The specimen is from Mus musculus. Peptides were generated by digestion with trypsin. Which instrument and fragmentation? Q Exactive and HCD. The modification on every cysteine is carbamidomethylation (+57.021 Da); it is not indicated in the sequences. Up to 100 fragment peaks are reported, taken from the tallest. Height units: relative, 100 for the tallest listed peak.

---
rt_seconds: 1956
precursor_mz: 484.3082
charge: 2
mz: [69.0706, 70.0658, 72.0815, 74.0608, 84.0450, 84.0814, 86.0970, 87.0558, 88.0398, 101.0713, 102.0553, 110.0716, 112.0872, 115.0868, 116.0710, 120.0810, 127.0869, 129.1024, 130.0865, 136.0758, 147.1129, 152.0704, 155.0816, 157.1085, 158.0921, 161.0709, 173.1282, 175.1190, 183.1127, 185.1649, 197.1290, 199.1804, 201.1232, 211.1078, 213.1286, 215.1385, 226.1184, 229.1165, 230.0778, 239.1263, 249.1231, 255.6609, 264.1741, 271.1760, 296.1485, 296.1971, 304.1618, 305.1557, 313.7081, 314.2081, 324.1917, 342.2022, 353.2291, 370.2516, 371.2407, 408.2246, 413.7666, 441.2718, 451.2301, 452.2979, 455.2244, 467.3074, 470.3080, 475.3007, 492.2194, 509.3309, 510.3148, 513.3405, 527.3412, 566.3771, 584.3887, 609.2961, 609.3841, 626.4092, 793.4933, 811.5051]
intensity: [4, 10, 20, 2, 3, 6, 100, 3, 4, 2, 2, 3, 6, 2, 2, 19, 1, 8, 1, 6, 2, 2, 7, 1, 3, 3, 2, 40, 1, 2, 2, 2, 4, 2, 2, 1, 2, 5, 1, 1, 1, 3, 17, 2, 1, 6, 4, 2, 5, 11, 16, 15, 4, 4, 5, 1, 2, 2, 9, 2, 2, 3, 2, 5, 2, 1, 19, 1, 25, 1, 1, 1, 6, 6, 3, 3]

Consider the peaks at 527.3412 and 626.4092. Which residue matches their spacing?
The two peaks differ by 99.0680; this matches valine (V), residue mass 99.0684.

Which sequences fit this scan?
[Formyl]-LSIVPVRR
P(correct): 90%

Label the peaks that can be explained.
- Imm-L/I, 86.0970
- y1+, 175.1190
- y4+, 527.3412
- Imm-V, 72.0815
- y4-NH3+, 510.3148
- y4++, 264.1741
- b3-H2O+, 324.1917
- b3+, 342.2022
- a3+, 314.2081
- Imm-P, 70.0658
- Imm-R-NH3, 112.0872
- y5-NH3+, 609.3841
- y5+, 626.4092
- int(VPV), 296.1971
- y5++, 313.7081
- b2+, 229.1165
- precursor-H2O++, 475.3007
- a2+, 201.1232
- int(PVR), 353.2291
- y6++, 370.2516
- y4-NH3++, 255.6609
- y1-NH3+, 158.0921
- b7+, 793.4933
- int(VP), 197.1290
- y7++, 413.7666
- b2-H2O+, 211.1078
- b4+, 441.2718
- int(VPVR), 452.2979
- y4-H2O+, 509.3309
- y1-H2O+, 157.1085

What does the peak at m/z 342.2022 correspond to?
That peak, m/z 342.2022, is b3+: the first 3 residues (LSI), charge 1+.